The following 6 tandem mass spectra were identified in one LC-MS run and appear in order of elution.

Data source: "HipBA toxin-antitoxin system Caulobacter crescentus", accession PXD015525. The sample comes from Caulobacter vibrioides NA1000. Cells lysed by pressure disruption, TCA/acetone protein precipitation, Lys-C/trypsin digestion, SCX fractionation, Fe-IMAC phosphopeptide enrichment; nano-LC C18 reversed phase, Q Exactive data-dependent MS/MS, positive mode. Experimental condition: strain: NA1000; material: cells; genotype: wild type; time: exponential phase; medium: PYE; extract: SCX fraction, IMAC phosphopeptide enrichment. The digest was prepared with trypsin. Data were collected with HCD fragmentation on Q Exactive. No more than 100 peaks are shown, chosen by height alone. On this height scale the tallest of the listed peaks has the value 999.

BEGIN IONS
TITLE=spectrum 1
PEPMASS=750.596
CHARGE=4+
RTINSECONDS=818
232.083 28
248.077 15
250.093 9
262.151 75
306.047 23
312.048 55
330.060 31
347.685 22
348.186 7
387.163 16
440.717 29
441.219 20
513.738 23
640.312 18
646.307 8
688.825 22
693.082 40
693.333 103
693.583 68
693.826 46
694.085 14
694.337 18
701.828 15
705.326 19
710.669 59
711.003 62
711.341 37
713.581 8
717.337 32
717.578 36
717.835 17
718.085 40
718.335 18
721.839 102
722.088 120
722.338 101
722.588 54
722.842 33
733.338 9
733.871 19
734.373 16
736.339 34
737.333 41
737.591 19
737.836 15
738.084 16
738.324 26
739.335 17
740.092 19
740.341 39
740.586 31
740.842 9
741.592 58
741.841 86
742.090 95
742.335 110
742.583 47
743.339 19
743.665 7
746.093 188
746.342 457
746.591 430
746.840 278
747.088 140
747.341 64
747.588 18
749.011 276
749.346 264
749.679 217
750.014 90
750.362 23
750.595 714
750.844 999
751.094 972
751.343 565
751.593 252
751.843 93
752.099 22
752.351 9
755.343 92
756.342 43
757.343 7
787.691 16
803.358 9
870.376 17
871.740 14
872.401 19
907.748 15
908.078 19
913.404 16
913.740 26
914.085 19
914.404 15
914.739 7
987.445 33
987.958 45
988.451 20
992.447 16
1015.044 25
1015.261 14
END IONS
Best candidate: DDRPRDDRPAAEGEQPQGEGEFRESR (0.90)
From protein: DUF4167 domain-containing protein (CCNA_00920, A0A0H3C6N5)
Organism: Caulobacter vibrioides
Assigned peaks: 262.151: y2, 347.685: y5++, 348.186: y5++ isotope, 387.163: b3, 440.717: y7++, 441.219: y7++ isotope, 513.738: b8++, 640.312: b5, 646.307: y11++, 688.825: b12-H2O++, 693.082: y24++++, 693.333: y24++++ isotope, 693.583: y24++++ 2nd isotope, 701.828: y12-NH3++, 710.669: y19+++, 711.003: y19+++ isotope, 711.341: y19+++ 2nd isotope, 721.839: y25++++, 722.088: y25++++ isotope, 722.338: y25++++ 2nd isotope, 722.588: y25++++ 3rd isotope, 737.333: b6-H2O, 746.093: prec-H2O++++, 746.342: prec-NH3++++, 746.591: prec-NH3++++ isotope, 746.840: prec-NH3++++ 2nd isotope, 747.088: prec-NH3++++ 3rd isotope, 750.595: prec++++, 750.844: prec++++ isotope, 751.094: prec++++ 2nd isotope, 751.343: prec++++ 3rd isotope, 755.343: b6, 756.342: b6 isotope, 757.343: b6 2nd isotope, 803.358: y14++, 870.376: b7, 871.740: y23+++, 913.404: b24+++, 913.740: b24+++ isotope, 987.445: y18++, 992.447: y8-NH3

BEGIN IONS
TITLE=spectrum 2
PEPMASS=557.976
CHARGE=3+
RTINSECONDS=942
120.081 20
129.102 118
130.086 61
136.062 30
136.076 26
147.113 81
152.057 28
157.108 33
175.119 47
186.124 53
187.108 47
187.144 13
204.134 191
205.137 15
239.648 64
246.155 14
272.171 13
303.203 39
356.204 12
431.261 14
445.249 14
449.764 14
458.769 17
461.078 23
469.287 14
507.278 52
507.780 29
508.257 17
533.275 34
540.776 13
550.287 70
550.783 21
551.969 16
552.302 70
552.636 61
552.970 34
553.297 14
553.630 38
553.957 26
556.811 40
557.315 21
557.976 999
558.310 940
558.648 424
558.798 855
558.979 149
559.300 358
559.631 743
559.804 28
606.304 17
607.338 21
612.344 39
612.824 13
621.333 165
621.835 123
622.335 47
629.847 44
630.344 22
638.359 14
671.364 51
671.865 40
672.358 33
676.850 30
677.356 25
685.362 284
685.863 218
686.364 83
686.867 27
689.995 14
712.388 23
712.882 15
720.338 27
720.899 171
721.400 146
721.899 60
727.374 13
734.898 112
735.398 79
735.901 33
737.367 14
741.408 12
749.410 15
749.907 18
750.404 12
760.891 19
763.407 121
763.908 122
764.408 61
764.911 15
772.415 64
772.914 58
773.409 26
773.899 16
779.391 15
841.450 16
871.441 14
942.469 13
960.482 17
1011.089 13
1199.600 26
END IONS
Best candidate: RQAISSVRDVEQVGK (0.99)
From protein: Large ribosomal subunit protein bL17 (rplQ, B8H4G0)
Organism: Caulobacter vibrioides
Assigned peaks: 129.102: y1-H2O, 130.086: y1-NH3, 147.113: y1, 186.124: y2-H2O, 187.108: y2-NH3, 204.134: y2, 205.137: y2 isotope, 303.203: y3, 356.204: b3, 431.261: y4, 449.764: b8++, 469.287: b4, 507.278: b9++, 507.780: b9++ isotope, 550.287: y10-NH3++, 550.783: y10-NH3++ isotope, 551.969: prec-H2O+++, 552.302: prec-NH3+++, 552.636: prec-NH3+++ isotope, 552.970: prec-NH3+++ 2nd isotope, 557.976: prec+++, 558.310: prec+++ isotope, 558.648: prec+++ 2nd isotope, 558.979: prec+++ 3rd isotope, 612.824: b11-NH3++, 621.333: b11++, 621.835: b11++ isotope, 622.335: b11++ 2nd isotope, 676.850: b12-NH3++, 677.356: b12-NH3++ isotope, 685.362: b12++, 685.863: b12++ isotope, 686.364: b12++ 2nd isotope, 686.867: b12++ 3rd isotope, 734.898: b13++, 735.398: b13++ isotope, 735.901: b13++ 2nd isotope, 749.410: y14-H2O++, 749.907: y14-H2O++ isotope, 750.404: y14-H2O++ 2nd isotope, 763.407: b14++, 763.908: b14++ isotope, 764.408: b14++ 2nd isotope, 764.911: b14++ 3rd isotope

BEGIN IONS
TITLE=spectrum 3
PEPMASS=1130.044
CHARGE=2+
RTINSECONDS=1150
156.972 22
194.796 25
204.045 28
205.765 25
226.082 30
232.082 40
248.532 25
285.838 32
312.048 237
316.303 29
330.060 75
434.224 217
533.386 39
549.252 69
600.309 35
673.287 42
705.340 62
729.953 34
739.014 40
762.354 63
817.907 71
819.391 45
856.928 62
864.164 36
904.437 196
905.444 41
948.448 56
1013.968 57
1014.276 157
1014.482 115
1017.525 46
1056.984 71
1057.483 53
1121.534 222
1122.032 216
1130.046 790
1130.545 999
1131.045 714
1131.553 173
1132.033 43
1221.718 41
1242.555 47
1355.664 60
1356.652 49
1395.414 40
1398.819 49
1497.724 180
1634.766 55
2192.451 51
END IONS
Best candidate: YSNFLHGQSAHIAQGVDATDK (0.90)
From protein: Methionine adenosyltransferase (metK, A0A0H3C5U2)
Organism: Caulobacter vibrioides
Assigned peaks: 434.224: y4, 549.252: y5, 705.340: y7, 762.354: b6, 817.907: y16++, 819.391: b7, 904.437: y9, 905.444: y9 isotope, 1017.525: y10, 1056.984: b20++, 1057.483: b20++ isotope, 1121.534: prec-NH3++, 1122.032: prec-NH3++ isotope, 1130.046: prec++, 1130.545: prec++ isotope, 1131.045: prec++ 2nd isotope, 1131.553: prec++ 3rd isotope, 1242.555: b11, 1355.664: b12, 1497.724: y15, 1634.766: y16

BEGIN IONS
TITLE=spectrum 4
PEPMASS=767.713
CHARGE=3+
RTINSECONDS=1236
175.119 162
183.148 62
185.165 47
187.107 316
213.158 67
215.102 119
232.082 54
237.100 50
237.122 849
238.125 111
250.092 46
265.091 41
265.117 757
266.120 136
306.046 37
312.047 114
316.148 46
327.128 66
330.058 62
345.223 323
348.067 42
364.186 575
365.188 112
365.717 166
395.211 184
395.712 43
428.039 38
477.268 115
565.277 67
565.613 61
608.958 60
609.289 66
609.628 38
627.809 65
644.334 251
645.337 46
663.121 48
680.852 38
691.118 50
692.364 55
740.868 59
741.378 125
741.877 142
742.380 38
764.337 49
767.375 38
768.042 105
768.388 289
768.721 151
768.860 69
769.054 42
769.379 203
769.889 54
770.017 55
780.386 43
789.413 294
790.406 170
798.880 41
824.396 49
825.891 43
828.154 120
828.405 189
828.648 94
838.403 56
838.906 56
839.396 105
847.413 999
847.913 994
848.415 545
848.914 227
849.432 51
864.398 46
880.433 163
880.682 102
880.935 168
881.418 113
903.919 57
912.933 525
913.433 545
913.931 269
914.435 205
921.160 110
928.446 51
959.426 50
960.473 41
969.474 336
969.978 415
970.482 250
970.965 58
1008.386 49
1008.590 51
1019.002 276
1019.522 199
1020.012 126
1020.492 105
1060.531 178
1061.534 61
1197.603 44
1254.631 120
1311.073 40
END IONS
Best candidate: TYVIMPDNIGHGGSSKPSDGLR (0.99)
From protein: Homoserine O-acetyltransferase (CCNA_03309, A0A0H3CCS8)
Organism: Caulobacter vibrioides
Assigned peaks: 175.119: y1, 185.165: int VI-CO, 213.158: int VI, 237.122: a2, 238.125: a2 isotope, 265.117: b2, 266.120: b2 isotope, 327.128: int PDN, 345.223: y3, 364.186: b3, 365.188: b3 isotope, 477.268: b4, 627.809: y13++, 644.334: y6, 645.337: y6 isotope, 741.378: y15++, 741.877: y15++ isotope, 742.380: y15++ 2nd isotope, 798.880: y16++, 838.403: y17-H2O++, 838.906: y17-H2O++ isotope, 847.413: y17++, 847.913: y17++ isotope, 848.415: y17++ 2nd isotope, 848.914: y17++ 3rd isotope, 903.919: y18-H2O++, 912.933: y18++, 913.433: y18++ isotope, 913.931: y18++ 2nd isotope, 914.435: y18++ 3rd isotope, 960.473: y19-H2O++, 969.474: y19++, 969.978: y19++ isotope, 970.482: y19++ 2nd isotope, 1019.002: y20++, 1060.531: y11, 1061.534: y11 isotope, 1197.603: y12

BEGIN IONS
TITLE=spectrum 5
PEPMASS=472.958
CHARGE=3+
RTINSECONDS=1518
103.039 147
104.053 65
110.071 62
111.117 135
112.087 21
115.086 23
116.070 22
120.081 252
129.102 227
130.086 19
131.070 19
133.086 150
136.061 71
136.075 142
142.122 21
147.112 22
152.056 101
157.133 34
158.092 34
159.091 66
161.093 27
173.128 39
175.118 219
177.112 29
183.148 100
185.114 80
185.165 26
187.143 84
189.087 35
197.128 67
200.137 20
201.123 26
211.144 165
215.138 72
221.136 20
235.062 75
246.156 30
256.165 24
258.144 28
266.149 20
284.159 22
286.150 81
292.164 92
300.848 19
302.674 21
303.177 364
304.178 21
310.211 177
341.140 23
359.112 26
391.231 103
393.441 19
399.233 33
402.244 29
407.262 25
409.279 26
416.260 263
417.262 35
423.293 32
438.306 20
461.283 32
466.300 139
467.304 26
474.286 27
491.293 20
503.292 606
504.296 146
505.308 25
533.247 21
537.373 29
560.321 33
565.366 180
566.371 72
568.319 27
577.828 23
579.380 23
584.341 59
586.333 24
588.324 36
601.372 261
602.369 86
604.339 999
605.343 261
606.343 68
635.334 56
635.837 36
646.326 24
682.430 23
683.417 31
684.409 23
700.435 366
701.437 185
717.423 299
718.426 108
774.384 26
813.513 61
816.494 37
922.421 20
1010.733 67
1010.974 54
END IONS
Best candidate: YKVPLVITSLGAR (0.99)
From protein: Nitropropane dioxygenase/trans-enoyl-CoA reductase family protein (CCNA_02457, A0A0H3CC55)
Organism: Caulobacter vibrioides
Assigned peaks: 112.087: imm. R-NH3, 136.075: imm. Y, 158.092: y1-NH3, 161.093: int TS-CO, 173.128: int SL-CO, 175.118: y1, 183.148: int PL-CO, 187.143: int IT-CO, 189.087: int TS, 197.128: int VP, 201.123: int SL, 211.144: int PL, 215.138: int IT, 246.156: y2, 258.144: int SLG, 286.150: y3-NH3, 292.164: b2, 302.674: y6++, 303.177: y3, 304.178: y3 isotope, 310.211: int VPL, 391.231: b3, 399.233: y4-NH3, 407.262: b7++, 409.279: int VPLV, 416.260: y4, 417.262: y4 isotope, 423.293: int PLVI, 438.306: int KVPL, 503.292: y5, 504.296: y5 isotope, 505.308: y10-NH3++, 584.341: b5-NH3, 586.333: y6-H2O, 601.372: b5, 604.339: y6, 605.343: y6 isotope, 606.343: y6 2nd isotope, 682.430: b6-H2O, 683.417: b6-NH3, 700.435: b6, 701.437: b6 isotope, 717.423: y7, 718.426: y7 isotope, 813.513: b7, 816.494: y8

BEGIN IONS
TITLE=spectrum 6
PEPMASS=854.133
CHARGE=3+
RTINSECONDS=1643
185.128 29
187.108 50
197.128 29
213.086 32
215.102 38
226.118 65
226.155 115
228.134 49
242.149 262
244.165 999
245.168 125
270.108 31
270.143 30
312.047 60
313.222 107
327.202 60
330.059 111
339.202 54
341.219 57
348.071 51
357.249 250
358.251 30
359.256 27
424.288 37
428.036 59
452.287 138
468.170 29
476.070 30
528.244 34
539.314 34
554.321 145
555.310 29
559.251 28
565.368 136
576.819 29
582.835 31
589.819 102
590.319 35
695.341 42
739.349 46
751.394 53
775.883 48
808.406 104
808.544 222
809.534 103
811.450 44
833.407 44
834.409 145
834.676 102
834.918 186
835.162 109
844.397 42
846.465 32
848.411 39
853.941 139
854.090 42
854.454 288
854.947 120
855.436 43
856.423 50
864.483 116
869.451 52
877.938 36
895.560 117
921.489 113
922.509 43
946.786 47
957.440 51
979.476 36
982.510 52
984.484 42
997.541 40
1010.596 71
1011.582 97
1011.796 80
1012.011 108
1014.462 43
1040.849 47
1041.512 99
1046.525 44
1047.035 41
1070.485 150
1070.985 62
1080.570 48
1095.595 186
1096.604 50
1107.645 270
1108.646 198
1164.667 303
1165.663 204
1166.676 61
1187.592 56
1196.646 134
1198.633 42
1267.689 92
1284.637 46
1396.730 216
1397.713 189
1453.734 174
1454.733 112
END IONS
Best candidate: IGAVVSFHGGGLTAEGPDSPQLLIPK (0.99)
From protein: Carboxymethylenebutenolidase (CCNA_02443, A0A0H3C9S8)
Organism: Caulobacter vibrioides
Assigned peaks: 187.108: int VS, 213.086: int PD, 226.118: int PQ, 226.155: y2-H2O, 228.134: int GAV, 242.149: b3, 244.165: y2, 245.168: y2 isotope, 270.108: int GPD, 313.222: a4, 327.202: int GAVV, 339.202: int PQL, 341.219: b4, 357.249: y3, 358.251: y3 isotope, 452.287: int PQLL, 554.321: y10++, 565.368: int PQLLI, 582.835: y11++, 589.819: b13-H2O++, 590.319: b13-H2O++ isotope, 808.544: y7, 811.450: b8, 833.407: b18++, 895.560: y8, 982.510: b11, 1010.596: y9, 1095.595: b12, 1096.604: b12 isotope, 1107.645: y10, 1108.646: y10 isotope, 1164.667: y11, 1165.663: y11 isotope, 1166.676: y11 2nd isotope, 1196.646: b13, 1198.633: b25-H2O++, 1267.689: b14, 1396.730: b15, 1453.734: b16, 1454.733: b16 isotope